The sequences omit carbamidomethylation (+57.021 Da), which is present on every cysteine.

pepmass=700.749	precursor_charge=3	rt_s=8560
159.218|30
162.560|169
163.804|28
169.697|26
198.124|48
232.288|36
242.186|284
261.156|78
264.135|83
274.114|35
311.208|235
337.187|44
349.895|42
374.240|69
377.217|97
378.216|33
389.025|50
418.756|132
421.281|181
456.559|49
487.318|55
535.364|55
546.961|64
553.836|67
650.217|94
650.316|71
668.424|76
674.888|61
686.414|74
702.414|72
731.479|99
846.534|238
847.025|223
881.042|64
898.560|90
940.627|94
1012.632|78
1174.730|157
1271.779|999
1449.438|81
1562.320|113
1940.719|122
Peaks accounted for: 261.156 is y2+ +NK, 374.240 is y3+ +L, 487.318 is y4+ +I, 940.627 is y8+, 1174.730 is y10+ +PH, 1271.779 is y11+ +P, 846.534 is y15++, 242.186 is b2+ +LK, 881.042 is y16-H3PO4++, 311.208 is b3-H3PO4+, 731.479 is b7-H3PO4+, 421.281 is internal PPIL
Peptide call: LKS(+79.97)PPILPPHLLQVILNK
Match confidence: 0.90
Matched intensity: 53% | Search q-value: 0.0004 | Precursor neutral mass: 2099.225 Da

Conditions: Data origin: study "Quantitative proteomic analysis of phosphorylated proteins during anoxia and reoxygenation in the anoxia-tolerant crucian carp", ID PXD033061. Organism(s): Carassius carassius. Experimental condition: material: brain; extract: phosphopeptides (TiO2 enrichment). The peptides result from digestion with trypsin. Analysis was carried out on Q Exactive.